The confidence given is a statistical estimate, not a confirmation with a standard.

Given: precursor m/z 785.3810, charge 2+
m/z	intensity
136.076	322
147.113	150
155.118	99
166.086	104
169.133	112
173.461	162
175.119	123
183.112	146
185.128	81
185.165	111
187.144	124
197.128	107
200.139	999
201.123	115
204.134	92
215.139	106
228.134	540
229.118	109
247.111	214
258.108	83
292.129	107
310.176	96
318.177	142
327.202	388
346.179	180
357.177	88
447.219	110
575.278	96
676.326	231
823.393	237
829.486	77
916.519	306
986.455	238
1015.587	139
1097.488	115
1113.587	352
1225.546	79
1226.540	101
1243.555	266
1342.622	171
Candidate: NLVEQYFTQENGK (confident)
Precursor mass error: +0.2 ppm
Intensity explained: 66%
Cleavages seen: 10 of 12
Annotation: 200.139: a2, 228.134: b2, 327.202: b3, 136.076: imm(Y), 1243.555: y10, 986.455: y8, 823.393: y7, 676.326: y6, 1342.622: y11, 147.113: y1, 318.177: y3, 201.123: int VE-CO, 1097.488: y9-NH3, 447.219: y4, 229.118: int VE, 292.129: int QY, 1226.540: y10-NH3, 575.278: y5, 310.176: b3-NH3, 204.134: y2, 357.177: int VEQ, 258.108: int EQ, 1225.546: y10-H2O

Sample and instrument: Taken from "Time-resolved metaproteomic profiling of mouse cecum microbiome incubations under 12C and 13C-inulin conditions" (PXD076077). Mouse cecal microbial communities were incubated anaerobically in diluted medium with inulin, either unlabeled or uniformly 13C-labeled, to trace substrate assimilation into proteins by proteomic stable isotope probing. Samples were taken over a 24-hour time course (0–24 h) with biological replicates and analysed by label-free metaproteomics. Cecal microbial cells incubated anaerobically at 37 °C in 10-fold diluted Gifu medium with 4 g/l inulin or U-13C-inulin; proteins trypsin-digested; label-free DDA LC-MS/MS on Orbitrap Fusion. Proteolysis was carried out with trypsin. Note that the data were acquired on Orbitrap Fusion with HCD fragmentation.